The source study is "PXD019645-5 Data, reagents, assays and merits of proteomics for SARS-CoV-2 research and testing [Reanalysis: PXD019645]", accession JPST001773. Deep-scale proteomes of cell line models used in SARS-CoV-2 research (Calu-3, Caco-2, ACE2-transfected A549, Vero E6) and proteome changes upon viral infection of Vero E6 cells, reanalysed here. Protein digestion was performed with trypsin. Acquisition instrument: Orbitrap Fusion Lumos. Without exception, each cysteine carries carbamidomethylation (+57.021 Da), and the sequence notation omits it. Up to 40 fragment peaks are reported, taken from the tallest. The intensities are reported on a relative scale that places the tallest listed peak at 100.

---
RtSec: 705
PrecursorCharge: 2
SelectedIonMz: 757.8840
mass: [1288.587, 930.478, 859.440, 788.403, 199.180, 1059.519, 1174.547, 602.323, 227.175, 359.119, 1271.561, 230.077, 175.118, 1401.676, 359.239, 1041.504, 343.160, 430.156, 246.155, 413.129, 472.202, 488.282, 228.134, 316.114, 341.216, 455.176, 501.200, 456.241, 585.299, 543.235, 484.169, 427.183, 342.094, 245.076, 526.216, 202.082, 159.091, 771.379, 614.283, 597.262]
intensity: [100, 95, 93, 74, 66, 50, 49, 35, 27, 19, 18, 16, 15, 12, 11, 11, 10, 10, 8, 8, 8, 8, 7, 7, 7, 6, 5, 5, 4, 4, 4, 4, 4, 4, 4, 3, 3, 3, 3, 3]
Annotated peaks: y1 175.118, y2 246.155, y3 359.239, y4 488.282, y5 602.323, y6 788.403, y7 859.440, y8 930.478, y9 1059.519, y10 1174.547, y11 1288.587, y12 1401.676, b2 227.175, b3 341.216, b4 456.241, y6-NH3 771.379, y9-H2O 1041.504, y11-NH3 1271.561, a2 199.180, internal-ND-CO 202.082, internal-LN 228.134, internal-ND 230.077, internal-DE 245.076, internal-DEA 316.114, internal-LND 343.160, internal-NDE 359.119, internal-NDEA 430.156, internal-LNDE 472.202, imm. W 159.091
Top hit: ILNDEAAWNELAR, firm, 99%
PTMs: none | Mass error: +0.6 ppm | Intensity explained: 94% | Backbone bonds with an ion: 12 of 12 | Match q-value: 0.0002 | Order taken from the database: none